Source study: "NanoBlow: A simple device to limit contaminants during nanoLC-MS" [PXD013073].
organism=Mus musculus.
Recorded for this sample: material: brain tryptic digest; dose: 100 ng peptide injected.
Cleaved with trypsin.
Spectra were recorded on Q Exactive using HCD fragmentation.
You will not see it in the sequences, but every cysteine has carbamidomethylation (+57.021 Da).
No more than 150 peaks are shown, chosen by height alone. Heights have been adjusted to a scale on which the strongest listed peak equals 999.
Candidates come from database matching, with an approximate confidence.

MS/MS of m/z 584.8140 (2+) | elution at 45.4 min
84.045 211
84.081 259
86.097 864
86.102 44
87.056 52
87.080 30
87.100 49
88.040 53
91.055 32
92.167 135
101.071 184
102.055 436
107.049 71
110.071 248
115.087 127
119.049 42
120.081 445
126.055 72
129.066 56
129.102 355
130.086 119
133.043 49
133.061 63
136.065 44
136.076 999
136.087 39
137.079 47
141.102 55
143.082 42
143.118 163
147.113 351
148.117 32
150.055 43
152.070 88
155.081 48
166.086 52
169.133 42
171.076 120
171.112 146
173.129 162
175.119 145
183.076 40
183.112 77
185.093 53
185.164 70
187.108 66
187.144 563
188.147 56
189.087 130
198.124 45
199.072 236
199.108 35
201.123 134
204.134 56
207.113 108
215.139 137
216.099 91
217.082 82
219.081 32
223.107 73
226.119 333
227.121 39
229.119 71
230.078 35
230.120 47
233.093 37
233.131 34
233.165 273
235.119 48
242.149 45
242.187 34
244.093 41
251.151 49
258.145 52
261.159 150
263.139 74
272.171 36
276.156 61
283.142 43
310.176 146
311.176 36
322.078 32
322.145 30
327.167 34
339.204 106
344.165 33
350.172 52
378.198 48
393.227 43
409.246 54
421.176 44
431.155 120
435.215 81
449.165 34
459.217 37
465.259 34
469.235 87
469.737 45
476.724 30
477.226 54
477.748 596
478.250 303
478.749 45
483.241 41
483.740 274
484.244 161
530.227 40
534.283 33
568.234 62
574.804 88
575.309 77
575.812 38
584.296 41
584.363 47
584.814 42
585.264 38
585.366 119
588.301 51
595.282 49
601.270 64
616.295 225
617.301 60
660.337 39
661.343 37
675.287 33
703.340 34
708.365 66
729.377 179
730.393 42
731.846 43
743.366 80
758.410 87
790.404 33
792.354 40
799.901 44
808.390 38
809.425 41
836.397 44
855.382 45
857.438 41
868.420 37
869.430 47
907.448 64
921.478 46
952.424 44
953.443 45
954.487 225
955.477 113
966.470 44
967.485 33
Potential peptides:
  TLPQLPNEEK	99%
Precursor error: -0.1 ppm
Backbone bonds with an ion: 6 of 9
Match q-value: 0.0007
Species: Mus musculus
Observed mass: 1167.613 Da
Order taken from the database: T1-L2, P6-E8
Peak annotations:
y1: 147.113
y2: 276.156
y5: 616.295
y6: 729.377
y7: 857.438
y8: 954.487
y8(2+): 477.748
b2: 215.139
y1-H2O: 129.102
y1-NH3: 130.086
y2-H2O: 258.145
y8-NH3(2+): 469.235
a2: 187.144
precursor(2+): 584.814
internal LPQ: 339.204
immonium E-H2O: 84.045
immonium K-NH3: 84.081
immonium L/I: 86.097
immonium N: 87.056
immonium Q: 101.071
immonium E: 102.055
y1 iso1: 148.117
a2 iso1: 188.147
y8-NH3(2+) iso1: 469.737
y8(2+) iso1: 478.250
y8(2+) iso2: 478.749
y5 iso1: 617.301